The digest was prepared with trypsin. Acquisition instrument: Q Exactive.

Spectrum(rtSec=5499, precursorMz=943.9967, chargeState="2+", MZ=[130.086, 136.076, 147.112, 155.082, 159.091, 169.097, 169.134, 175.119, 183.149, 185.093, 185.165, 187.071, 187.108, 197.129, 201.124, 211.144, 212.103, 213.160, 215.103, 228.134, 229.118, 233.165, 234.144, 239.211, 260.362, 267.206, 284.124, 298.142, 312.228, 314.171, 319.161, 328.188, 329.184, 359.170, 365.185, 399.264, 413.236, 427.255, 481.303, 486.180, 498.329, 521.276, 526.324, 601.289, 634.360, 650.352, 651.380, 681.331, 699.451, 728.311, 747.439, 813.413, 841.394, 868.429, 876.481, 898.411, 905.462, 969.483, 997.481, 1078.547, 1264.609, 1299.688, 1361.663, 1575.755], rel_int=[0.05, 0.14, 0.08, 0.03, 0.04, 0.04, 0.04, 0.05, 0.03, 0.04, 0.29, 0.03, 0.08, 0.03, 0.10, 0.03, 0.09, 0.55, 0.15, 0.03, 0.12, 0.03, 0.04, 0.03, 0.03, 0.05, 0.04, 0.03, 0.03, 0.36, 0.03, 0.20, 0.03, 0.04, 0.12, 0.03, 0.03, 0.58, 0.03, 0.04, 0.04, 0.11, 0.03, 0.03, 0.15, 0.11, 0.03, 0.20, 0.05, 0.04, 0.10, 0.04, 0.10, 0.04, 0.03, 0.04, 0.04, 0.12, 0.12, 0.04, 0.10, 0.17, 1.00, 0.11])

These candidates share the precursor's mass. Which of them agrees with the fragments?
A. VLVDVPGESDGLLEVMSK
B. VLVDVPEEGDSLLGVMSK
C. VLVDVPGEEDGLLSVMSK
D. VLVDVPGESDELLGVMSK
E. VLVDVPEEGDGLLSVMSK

Option D, VLVDVPGESDELLGVMSK.

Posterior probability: 99%
Annotation: 147.112 [y1], 234.144 [y2], 365.185 [y3], 521.276 [y5], 634.360 [y6], 747.439 [y7], 876.481 [y8], 1078.547 [y10], 1264.609 [y12], 1361.663 [y13], 681.331 [y13²⁺], 1575.755 [y15], 213.160 [b2], 312.228 [b3], 427.255 [b4], 526.324 [b5], 130.086 [y1-NH3], 185.165 [a2], 498.329 [a5], 155.082 [internal PG], 169.134 [internal VP-CO], 187.071 [internal GE], 187.108 [internal VD-CO], 197.129 [internal VP], 215.103 [internal VD], 284.124 [internal PGE], 314.171 [internal VDV], 328.188 [internal LVD], 413.236 [internal ELLG], 486.180 [internal PGESD]